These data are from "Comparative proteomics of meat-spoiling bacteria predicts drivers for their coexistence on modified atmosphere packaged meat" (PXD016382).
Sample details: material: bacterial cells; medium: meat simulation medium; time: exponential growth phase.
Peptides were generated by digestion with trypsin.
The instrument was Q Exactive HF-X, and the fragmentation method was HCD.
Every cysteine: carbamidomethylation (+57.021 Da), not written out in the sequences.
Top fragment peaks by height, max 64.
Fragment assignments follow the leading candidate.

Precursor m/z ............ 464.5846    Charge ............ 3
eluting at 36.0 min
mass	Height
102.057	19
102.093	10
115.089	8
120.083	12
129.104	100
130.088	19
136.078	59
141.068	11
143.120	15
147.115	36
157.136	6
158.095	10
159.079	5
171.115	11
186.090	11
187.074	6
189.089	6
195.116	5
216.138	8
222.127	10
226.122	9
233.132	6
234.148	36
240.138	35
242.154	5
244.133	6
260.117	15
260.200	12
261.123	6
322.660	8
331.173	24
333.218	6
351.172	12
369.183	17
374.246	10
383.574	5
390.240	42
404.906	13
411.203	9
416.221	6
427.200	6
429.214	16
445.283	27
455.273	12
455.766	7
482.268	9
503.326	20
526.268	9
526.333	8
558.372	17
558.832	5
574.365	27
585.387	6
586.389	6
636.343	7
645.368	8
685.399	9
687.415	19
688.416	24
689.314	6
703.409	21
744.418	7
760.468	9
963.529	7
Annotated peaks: 102.057 -> imm. E, 129.104 -> y1-H2O, 130.088 -> y1-NH3, 136.078 -> imm. Y, 147.115 -> y1, 158.095 -> a2, 186.090 -> b2, 216.138 -> y2-H2O, 226.122 -> int GVS-H2O, 234.148 -> y2, 242.154 -> int ALG, 244.133 -> int GVS, 333.218 -> y3, 390.240 -> y4, 411.203 -> b4-H2O, 429.214 -> b4, 482.268 -> y9²⁺, 503.326 -> y5, 526.268 -> b5, 574.365 -> y6, 685.399 -> y7-H2O, 703.409 -> y7, 963.529 -> y9
Proposed sequence: ANKDPYEALGVSK
Confidence in the match: 99%
Other contenders: nothing close
Mods: none
Molecular formula: C61H98N16O21
Calculated mass: 1390.7092 Da
Precursor error: +16.3 ppm
Share of listed intensity explained: 52%
Backbone bonds with an ion: 10 of 12
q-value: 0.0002
From protein: Chaperone protein DnaJ (dnaJ, A0A1D2LEQ7)
Protein positions: 2-14
Precursor neutral mass: 1390.732 Da